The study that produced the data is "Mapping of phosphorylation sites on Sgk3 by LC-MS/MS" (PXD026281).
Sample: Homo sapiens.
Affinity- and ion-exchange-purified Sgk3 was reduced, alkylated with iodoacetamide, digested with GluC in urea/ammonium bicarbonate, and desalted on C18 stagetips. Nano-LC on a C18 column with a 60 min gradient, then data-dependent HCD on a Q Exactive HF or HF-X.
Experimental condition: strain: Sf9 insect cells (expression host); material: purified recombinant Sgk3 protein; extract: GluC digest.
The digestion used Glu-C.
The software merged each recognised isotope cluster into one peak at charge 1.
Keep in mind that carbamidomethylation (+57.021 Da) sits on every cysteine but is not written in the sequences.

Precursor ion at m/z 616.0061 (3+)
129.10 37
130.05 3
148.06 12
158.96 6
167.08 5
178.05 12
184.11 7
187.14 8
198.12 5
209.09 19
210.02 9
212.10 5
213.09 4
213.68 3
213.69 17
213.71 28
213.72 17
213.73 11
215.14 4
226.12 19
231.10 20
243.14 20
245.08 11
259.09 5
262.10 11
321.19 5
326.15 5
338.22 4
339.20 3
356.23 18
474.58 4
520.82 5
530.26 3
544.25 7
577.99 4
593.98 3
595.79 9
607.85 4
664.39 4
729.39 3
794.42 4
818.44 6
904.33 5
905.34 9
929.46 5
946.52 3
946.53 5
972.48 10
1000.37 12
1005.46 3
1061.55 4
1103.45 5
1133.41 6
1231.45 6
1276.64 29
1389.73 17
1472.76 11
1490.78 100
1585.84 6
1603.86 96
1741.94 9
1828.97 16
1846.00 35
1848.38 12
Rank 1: NKITITNDKGRLSKEE
Probability: 99%
Alternative assignments: -
PTMs: none; Calculated mass: 1844.9956 Da; Precursor mass error: +0.5 ppm; Intensity explained: 51%; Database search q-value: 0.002; Specificity: one end was not made by the enzyme; Residues the ladder does not order: T6-N7, G10-E15
Annotated peaks: 130.05 is y1-H2O | 148.06 is y1 | 187.14 is int. IT-CO | 215.14 is int. IT | 226.12 is b2-NH3 | 243.14 is b2 | 259.09 is y2-H2O | 338.22 is b3-H2O | 339.20 is b3-NH3 | 356.23 is b3 | 577.99 is y15³⁺ | 818.44 is y7 | 946.53 is y8 | 1061.55 is y9 | 1276.64 is y11 | 1389.73 is y12 | 1472.76 is y13-H2O | 1490.78 is y13 | 1585.84 is y14-H2O | 1603.86 is y14 | 1846.00 is p